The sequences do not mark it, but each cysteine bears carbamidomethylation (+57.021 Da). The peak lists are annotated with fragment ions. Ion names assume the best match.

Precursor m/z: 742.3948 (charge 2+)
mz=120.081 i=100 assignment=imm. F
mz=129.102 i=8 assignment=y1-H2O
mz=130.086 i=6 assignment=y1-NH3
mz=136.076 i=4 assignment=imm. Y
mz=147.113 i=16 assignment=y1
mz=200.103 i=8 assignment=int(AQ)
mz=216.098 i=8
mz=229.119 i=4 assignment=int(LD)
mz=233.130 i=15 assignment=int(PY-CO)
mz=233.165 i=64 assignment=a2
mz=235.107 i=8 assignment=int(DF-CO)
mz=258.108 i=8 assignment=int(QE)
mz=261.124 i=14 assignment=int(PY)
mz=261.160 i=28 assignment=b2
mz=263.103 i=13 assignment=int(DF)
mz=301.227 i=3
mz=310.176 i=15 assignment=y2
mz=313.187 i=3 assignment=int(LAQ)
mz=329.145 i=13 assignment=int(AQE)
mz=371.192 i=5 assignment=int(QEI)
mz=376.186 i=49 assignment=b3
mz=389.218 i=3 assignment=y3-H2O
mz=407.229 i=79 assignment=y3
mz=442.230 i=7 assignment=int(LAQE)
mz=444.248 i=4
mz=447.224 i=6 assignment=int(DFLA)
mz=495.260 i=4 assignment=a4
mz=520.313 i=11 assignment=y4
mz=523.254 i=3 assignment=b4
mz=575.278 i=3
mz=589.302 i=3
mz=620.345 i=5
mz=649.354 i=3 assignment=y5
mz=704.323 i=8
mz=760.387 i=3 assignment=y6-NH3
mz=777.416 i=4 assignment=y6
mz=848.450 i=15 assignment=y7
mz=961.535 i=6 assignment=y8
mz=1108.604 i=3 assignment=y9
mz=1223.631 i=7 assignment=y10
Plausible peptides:
1. FLDFLAQEIPYK (confidence 99%)
Formula: C73H106N14O19 | Precursor mass error: -0.6 ppm | Bond coverage: 10 of 11 | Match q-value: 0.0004

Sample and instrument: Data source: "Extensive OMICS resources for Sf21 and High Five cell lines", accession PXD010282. The study's record names Spodoptera frugiperda and Trichoplusia ni. Protein cleavage by trypsin. The peak lists were processed by MaxQuant, which moves fragments of known charge to their 1+ m/z.